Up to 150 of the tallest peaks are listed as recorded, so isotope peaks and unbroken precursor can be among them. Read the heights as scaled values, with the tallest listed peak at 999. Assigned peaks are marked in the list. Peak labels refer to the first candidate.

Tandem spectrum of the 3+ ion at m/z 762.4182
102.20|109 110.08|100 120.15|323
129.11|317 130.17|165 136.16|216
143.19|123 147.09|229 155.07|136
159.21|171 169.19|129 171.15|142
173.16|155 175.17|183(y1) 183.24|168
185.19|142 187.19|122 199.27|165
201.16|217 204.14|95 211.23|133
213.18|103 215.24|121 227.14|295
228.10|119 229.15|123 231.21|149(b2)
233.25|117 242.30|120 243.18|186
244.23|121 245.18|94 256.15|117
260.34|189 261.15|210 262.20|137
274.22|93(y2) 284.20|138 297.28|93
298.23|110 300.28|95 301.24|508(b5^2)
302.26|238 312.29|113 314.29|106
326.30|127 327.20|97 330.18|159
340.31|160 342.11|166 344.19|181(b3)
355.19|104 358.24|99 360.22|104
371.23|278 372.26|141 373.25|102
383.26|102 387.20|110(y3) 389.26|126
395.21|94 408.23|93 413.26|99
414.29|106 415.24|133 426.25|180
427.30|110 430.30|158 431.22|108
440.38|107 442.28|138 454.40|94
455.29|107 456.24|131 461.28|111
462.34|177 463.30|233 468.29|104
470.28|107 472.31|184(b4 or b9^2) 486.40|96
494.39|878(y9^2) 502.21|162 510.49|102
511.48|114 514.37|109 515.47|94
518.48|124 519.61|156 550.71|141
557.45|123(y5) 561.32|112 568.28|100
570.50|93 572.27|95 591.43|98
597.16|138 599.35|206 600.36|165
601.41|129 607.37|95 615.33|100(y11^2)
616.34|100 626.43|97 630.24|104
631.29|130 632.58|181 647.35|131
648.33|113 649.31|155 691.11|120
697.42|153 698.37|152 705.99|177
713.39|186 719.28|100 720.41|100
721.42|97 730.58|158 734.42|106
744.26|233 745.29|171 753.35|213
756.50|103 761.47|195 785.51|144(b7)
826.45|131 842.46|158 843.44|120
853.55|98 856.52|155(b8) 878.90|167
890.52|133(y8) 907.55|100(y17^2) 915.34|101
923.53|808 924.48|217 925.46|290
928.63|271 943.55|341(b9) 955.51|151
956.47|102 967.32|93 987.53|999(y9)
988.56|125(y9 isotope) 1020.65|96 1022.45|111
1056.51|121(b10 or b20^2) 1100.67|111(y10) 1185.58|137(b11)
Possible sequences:
1. TELKEALASLELPEGM(+15.99)GLIVR (prob. 99%)
PTMs: oxidation on M16
Chemical formula: C100H173N25O33S
Error: -0.9 ppm
Share of listed intensity explained: 20%
Cleavages seen: 15 of 20
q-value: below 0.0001
Neutral mass: 2284.233 Da
Stretches of unproven order: T1-E2, A6-L7, E14-M16, G17-L18

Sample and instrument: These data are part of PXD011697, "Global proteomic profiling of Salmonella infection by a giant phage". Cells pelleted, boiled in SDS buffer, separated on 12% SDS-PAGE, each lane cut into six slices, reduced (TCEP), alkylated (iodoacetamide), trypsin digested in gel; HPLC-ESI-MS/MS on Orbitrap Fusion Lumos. Digestion of the proteins employed trypsin. Analysis was carried out on Orbitrap Fusion Lumos. MS2 resolution: low (0.5 m/z tolerance).